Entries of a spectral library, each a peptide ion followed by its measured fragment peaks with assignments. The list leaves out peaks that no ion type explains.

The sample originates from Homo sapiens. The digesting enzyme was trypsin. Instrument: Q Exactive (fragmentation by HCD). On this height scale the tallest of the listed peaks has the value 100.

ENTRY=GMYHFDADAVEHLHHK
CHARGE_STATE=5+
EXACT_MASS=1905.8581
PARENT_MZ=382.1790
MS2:
m/z: 102.0553 ab: 7 id: immonium E
m/z: 104.0532 ab: 19 id: immonium M
m/z: 110.0714 ab: 100 id: immonium H
m/z: 120.0808 ab: 38 id: immonium F
m/z: 129.1022 ab: 48 id: y1-H2O
m/z: 130.0862 ab: 32 id: y1-NH3
m/z: 136.0756 ab: 17 id: immonium Y
m/z: 147.1126 ab: 45 id: y1
m/z: 161.0741 ab: 45 id: a2
m/z: 189.0692 ab: 8 id: b2
m/z: 266.1610 ab: 23 id: y2-H2O
m/z: 284.1717 ab: 28 id: y2
m/z: 286.1389 ab: 7 id: int(DAV)
m/z: 336.1896 ab: 19 id: y5^2
m/z: 357.1766 ab: 4 id: int(ADAV)
m/z: 366.1769 ab: 4 id: int(VEH)
m/z: 380.1918 ab: 4 id: int(EHL)
m/z: 388.2087 ab: 11 id: int(HLH)
m/z: 391.7059 ab: 36 id: y6-H2O^2
m/z: 400.1613 ab: 12 id: int(HFD)
m/z: 400.7103 ab: 18 id: y6^2
m/z: 403.2188 ab: 4 id: y3-H2O
m/z: 421.2307 ab: 25 id: y3
m/z: 441.2417 ab: 4 id: y7-H2O^2
m/z: 448.1970 ab: 12 id: int(YHF)
m/z: 450.2452 ab: 25 id: y7^2
m/z: 471.1978 ab: 4 id: int(HFDA)
m/z: 476.7608 ab: 7 id: y8-H2O^2
m/z: 485.7630 ab: 16 id: y8^2
m/z: 517.2520 ab: 4 id: int(EHLH)
m/z: 534.2743 ab: 6 id: y9-H2O^2
m/z: 534.3141 ab: 19 id: y4
m/z: 543.2778 ab: 16 id: y9^2
m/z: 563.2242 ab: 42 id: int(YHFD)
m/z: 671.3725 ab: 18 id: y5
m/z: 782.4026 ab: 4 id: y6-H2O
m/z: 800.4139 ab: 11 id: y6
m/z: 937.3486 ab: 10 id: b8
Certainty: 99%

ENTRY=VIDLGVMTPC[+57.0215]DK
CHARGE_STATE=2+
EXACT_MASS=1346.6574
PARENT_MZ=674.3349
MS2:
m/z: 129.1021 ab: 19 id: y1-H2O
m/z: 130.0862 ab: 6 id: y1-NH3
m/z: 147.1125 ab: 12 id: y1
m/z: 157.0966 ab: 3 id: int(GV)
m/z: 185.1646 ab: 70 id: a2
m/z: 213.1595 ab: 27 id: b2
m/z: 258.0906 ab: 6 id: int(PC[+57.0215])
m/z: 262.1396 ab: 4 id: y2
m/z: 270.1812 ab: 3 id: int(LGV)
m/z: 286.1391 ab: 14 id: int(DLG)
m/z: 328.1861 ab: 55 id: b3
m/z: 373.1171 ab: 10 id: int(PC[+57.0215]D)
m/z: 385.2075 ab: 14 id: int(DLGV)
m/z: 422.1695 ab: 6 id: y3
m/z: 470.2961 ab: 3 id: a5
m/z: 474.1650 ab: 3 id: int(TPC[+57.0215]D)
m/z: 498.2925 ab: 6 id: b5
m/z: 501.2110 ab: 7 id: y4-H2O
m/z: 519.2221 ab: 100 id: y4
m/z: 597.3600 ab: 3 id: b6
m/z: 602.2568 ab: 4 id: y5-H2O
m/z: 620.2693 ab: 25 id: y5
m/z: 733.2965 ab: 6 id: y6-H2O
m/z: 751.3096 ab: 34 id: y6
m/z: 850.3759 ab: 12 id: y7
m/z: 889.3912 ab: 4 id: y8-H2O
m/z: 907.3985 ab: 58 id: y8
m/z: 1020.4838 ab: 14 id: y9
m/z: 1117.5012 ab: 5 id: y10-H2O
m/z: 1135.5092 ab: 48 id: y10
m/z: 1248.5929 ab: 3 id: y11
Certainty: 99%

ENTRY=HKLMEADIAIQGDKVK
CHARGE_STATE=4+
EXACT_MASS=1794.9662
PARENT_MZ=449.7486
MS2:
m/z: 101.0712 ab: 37 id: immonium Q
m/z: 102.0552 ab: 8 id: immonium E
m/z: 104.0530 ab: 12 id: immonium M
m/z: 110.0713 ab: 31 id: immonium H
m/z: 129.1021 ab: 95 id: y1-H2O
m/z: 130.0863 ab: 21 id: y1-NH3
m/z: 147.1125 ab: 47 id: y1
m/z: 157.1335 ab: 21 id: int(IA-CO)
m/z: 185.1284 ab: 9 id: int(IA)
m/z: 187.0715 ab: 7 id: int(AD)
m/z: 201.1234 ab: 24 id: int(DI-CO)
m/z: 228.1710 ab: 8 id: y2-H2O
m/z: 229.1180 ab: 11 id: int(DI)
m/z: 242.1495 ab: 3 id: int(IQ)
m/z: 244.1302 ab: 10 id: int(DK)
m/z: 246.1810 ab: 17 id: y2
m/z: 266.1611 ab: 11 id: b2
m/z: 300.1549 ab: 15 id: int(ADI)
m/z: 301.1505 ab: 8 id: int(GDK)
m/z: 328.6887 ab: 12 id: y6-H2O^2
m/z: 329.1806 ab: 31 id: y6-NH3^2
m/z: 355.6849 ab: 12 id: b6^2
m/z: 371.1927 ab: 7 id: int(ADIA)
m/z: 374.2758 ab: 21 id: y3
m/z: 379.2452 ab: 11 id: b3
m/z: 394.2378 ab: 7 id: y7^2
m/z: 400.2184 ab: 27 id: int(GDKV)
m/z: 404.1945 ab: 12 id: b7-H2O^2
m/z: 413.1990 ab: 100 id: b7^2
m/z: 429.2105 ab: 9 id: int(QGDK)
m/z: 429.7577 ab: 8 id: y8^2
m/z: 460.7367 ab: 11 id: b8-H2O^2
m/z: 469.7411 ab: 60 id: b8^2
m/z: 496.2542 ab: 8 id: b9-H2O^2
m/z: 505.2592 ab: 23 id: b9^2
m/z: 546.3231 ab: 95 id: y5
m/z: 639.3262 ab: 15 id: b5
m/z: 656.3712 ab: 24 id: y6-H2O
m/z: 657.3545 ab: 93 id: y6-NH3
m/z: 674.3816 ab: 67 id: y6
m/z: 710.3612 ab: 16 id: b6
m/z: 787.4655 ab: 18 id: y7
m/z: 807.3749 ab: 15 id: b7-H2O
m/z: 825.3894 ab: 71 id: b7
m/z: 858.5084 ab: 13 id: y8
m/z: 938.4730 ab: 18 id: b8
m/z: 1009.5109 ab: 33 id: b9
Certainty: 99%

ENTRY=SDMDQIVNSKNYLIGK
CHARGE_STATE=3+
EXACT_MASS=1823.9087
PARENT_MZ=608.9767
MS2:
m/z: 101.0712 ab: 25 id: immonium Q
m/z: 104.0530 ab: 84 id: immonium M
m/z: 129.1020 ab: 100 id: y1-H2O
m/z: 130.0860 ab: 21 id: y1-NH3
m/z: 136.0754 ab: 89 id: immonium Y
m/z: 147.1125 ab: 45 id: y1
m/z: 175.0710 ab: 38 id: a2
m/z: 186.1231 ab: 16 id: y2-H2O
m/z: 187.1070 ab: 6 id: y2-NH3
m/z: 203.0661 ab: 47 id: b2
m/z: 204.1341 ab: 60 id: y2
m/z: 317.2183 ab: 26 id: y3
m/z: 518.7921 ab: 14 id: y9^2
m/z: 568.3246 ab: 17 id: y10^2
m/z: 624.8648 ab: 12 id: y11^2
m/z: 680.3839 ab: 19 id: y12-NH3^2
m/z: 680.8862 ab: 19 id: y12-NH3^2 13C
m/z: 707.4029 ab: 15 id: y6
m/z: 746.4114 ab: 26 id: y13^2
m/z: 811.9296 ab: 19 id: y14^2
m/z: 922.5317 ab: 16 id: y8
m/z: 1019.5486 ab: 7 id: y9-NH3
m/z: 1036.5740 ab: 35 id: y9
m/z: 1135.6384 ab: 35 id: y10
Certainty: 99%